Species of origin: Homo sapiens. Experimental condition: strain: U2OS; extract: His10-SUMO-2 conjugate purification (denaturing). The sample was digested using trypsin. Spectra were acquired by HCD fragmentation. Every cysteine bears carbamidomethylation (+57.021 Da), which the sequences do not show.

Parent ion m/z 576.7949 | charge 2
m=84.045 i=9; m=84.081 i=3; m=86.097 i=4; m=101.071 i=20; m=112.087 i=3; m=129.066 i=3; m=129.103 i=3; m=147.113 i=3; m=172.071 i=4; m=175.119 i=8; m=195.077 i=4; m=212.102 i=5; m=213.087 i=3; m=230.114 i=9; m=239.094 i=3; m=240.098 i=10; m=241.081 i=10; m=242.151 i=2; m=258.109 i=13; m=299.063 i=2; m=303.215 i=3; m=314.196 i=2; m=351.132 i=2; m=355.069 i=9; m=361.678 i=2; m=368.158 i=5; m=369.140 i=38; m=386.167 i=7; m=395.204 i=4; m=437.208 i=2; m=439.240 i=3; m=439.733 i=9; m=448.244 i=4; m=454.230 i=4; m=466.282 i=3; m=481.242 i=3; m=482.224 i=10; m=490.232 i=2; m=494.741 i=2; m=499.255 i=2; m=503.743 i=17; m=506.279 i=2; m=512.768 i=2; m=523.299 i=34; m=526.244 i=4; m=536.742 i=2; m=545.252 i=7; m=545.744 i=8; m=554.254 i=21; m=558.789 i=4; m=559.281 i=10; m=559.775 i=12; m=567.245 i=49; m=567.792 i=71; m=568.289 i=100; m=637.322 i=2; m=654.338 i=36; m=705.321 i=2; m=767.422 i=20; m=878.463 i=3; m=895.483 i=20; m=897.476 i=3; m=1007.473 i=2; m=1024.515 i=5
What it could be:
  QEQLMGYRK, 99%
Modified residues: none; Molecular formula: C49H81N15O15S; Calculated mass: 1151.5757 Da; Matched intensity: 72%; Cleavages seen: 8 of 8; Protein: E3 SUMO-protein ligase CBX4 (CBX4, O00257); Organism: Homo sapiens; Order not fixed by the main ion series: none
Annotated peaks:
m=84.045 i=9 "imm(E-H2O)"; m=84.081 i=3 "imm(K-NH3)"; m=86.097 i=4 "imm(L/I)"; m=101.071 i=20 "a1"; m=112.087 i=3 "imm(R-NH3)"; m=129.066 i=3 "unknown"; m=129.103 i=3 "y1-H2O"; m=147.113 i=3 "y1"; m=172.071 i=4 "unknown"; m=175.119 i=8 "unknown"; m=195.077 i=4 "unknown"; m=212.102 i=5 "unknown"; m=213.087 i=3 "unknown"; m=230.114 i=9 "a2"; m=239.094 i=3 "unknown"; m=240.098 i=10 "b2-H2O"; m=241.081 i=10 "b2-NH3"; m=242.151 i=2 "internal-QL"; m=258.109 i=13 "b2"; m=299.063 i=2 "unknown"; m=303.215 i=3 "y2"; m=314.196 i=2 "unknown"; m=351.132 i=2 "unknown"; m=355.069 i=9 "unknown"; m=361.678 i=2 "unknown"; m=368.158 i=5 "b3-H2O"; m=369.140 i=38 "b3-NH3"; m=386.167 i=7 "b3"; m=395.204 i=4 "unknown"; m=437.208 i=2 "unknown"; m=439.240 i=3 "unknown"; m=439.733 i=9 "y7-NH3²⁺"; m=448.244 i=4 "y7²⁺"; m=454.230 i=4 "unknown"; m=466.282 i=3 "y3"; m=481.242 i=3 "b4-H2O"; m=482.224 i=10 "b4-NH3"; m=490.232 i=2 "unknown"; m=494.741 i=2 "b8-H2O²⁺"; m=499.255 i=2 "b4"; m=503.743 i=17 "b8²⁺"; m=506.279 i=2 "unknown"; m=512.768 i=2 "y8²⁺"; m=523.299 i=34 "y4"; m=526.244 i=4 "unknown"; m=536.742 i=2 "unknown"; m=545.252 i=7 "unknown"; m=545.744 i=8 "unknown"; m=554.254 i=21 "unknown"; m=558.789 i=4 "unknown"; m=559.281 i=10 "unknown"; m=559.775 i=12 "unknown"; m=567.245 i=49 "unknown"; m=567.792 i=71 "precursor-H2O²⁺"; m=568.289 i=100 "precursor-H2O²⁺ M+1"; m=637.322 i=2 "unknown"; m=654.338 i=36 "y5"; m=705.321 i=2 "unknown"; m=767.422 i=20 "y6"; m=878.463 i=3 "y7-NH3"; m=895.483 i=20 "y7"; m=897.476 i=3 "unknown"; m=1007.473 i=2 "unknown"; m=1024.515 i=5 "y8"